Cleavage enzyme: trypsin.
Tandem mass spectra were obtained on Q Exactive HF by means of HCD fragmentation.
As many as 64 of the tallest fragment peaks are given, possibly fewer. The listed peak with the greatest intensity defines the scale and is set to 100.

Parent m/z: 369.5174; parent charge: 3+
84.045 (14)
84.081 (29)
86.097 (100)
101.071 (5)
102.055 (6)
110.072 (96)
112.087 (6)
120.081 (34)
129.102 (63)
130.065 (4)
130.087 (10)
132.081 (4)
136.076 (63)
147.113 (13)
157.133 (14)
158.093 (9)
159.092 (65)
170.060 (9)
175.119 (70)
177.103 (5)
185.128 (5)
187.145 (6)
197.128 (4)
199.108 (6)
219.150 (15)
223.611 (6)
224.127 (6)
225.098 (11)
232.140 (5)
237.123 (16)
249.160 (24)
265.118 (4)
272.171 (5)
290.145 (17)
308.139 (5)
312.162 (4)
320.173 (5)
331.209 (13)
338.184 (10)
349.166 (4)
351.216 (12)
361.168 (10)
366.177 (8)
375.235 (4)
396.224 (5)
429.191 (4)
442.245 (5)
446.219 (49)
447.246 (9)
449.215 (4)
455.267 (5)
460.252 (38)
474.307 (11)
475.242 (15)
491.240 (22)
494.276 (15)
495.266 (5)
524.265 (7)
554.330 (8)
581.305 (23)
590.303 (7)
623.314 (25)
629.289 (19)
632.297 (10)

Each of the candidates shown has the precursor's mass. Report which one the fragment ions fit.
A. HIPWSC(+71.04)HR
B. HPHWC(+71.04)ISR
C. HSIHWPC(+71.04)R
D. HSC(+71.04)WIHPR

Answer: C, HSIHWPC(+71.04)R.

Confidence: fairly high, 90%
Fragment ions:
mz,ion
86.097,imm L/I
110.072,imm H
112.087,imm R-NH3
158.093,y1-NH3
159.092,imm W
175.119,y1
223.611,y3++
225.098,b2
308.139,y4-NH3++
320.173,b3-H2O
338.184,b3
349.166,y2
429.191,y3-NH3
446.219,y3
447.246,a4
475.242,b4
524.265,int. SIHW
632.297,y4